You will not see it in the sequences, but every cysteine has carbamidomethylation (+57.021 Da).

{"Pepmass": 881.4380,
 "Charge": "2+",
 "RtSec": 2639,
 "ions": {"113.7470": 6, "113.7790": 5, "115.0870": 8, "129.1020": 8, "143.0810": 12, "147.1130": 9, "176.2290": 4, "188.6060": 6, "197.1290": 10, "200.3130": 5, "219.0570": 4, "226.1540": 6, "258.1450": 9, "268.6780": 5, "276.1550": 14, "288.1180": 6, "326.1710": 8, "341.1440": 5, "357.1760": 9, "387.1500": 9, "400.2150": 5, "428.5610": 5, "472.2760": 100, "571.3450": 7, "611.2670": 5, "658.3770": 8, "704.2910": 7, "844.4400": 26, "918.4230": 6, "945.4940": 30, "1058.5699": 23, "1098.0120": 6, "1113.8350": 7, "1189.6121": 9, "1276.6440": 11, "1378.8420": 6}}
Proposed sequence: AAVDESMLTGESVPVEK [high]
Modified residues: none
Molecular formula: C74H124N18O29S
Calculated mass: 1760.8502 Da
Precursor error: +6.4 ppm
Explained intensity: 78%
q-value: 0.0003
From protein: Probable copper-exporting P-type ATPase V (ctpV, P9WPS3)
Species: Mycobacterium tuberculosis
Residues whose order the peaks leave open: V3-D4, G10-E11, P14-V15
Fragment ions: 472.2760 (y4), 945.4940 (y9), 844.4400 (y8), 1058.5699 (y10), 276.1550 (y2), 143.0810 (b2), 1276.6440 (y12), 197.1290 (internal VP), 147.1130 (y1), 1189.6121 (y11), 357.1760 (b4), 258.1450 (y2-H2O), 658.3770 (y6), 326.1710 (internal PVE), 129.1020 (y1-H2O), 115.0870 (a2), 704.2910 (b7), 571.3450 (y5), 288.1180 (internal TGE), 918.4230 (b9)

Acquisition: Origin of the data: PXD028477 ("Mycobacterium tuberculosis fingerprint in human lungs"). The study's record names Homo sapiens and Mycobacterium tuberculosis H37Rv. Sample details: material: exhaled breath condensate; extract: total protein, trypsin digest. Proteins were digested with trypsin. Instrument | Q Exactive HF-X.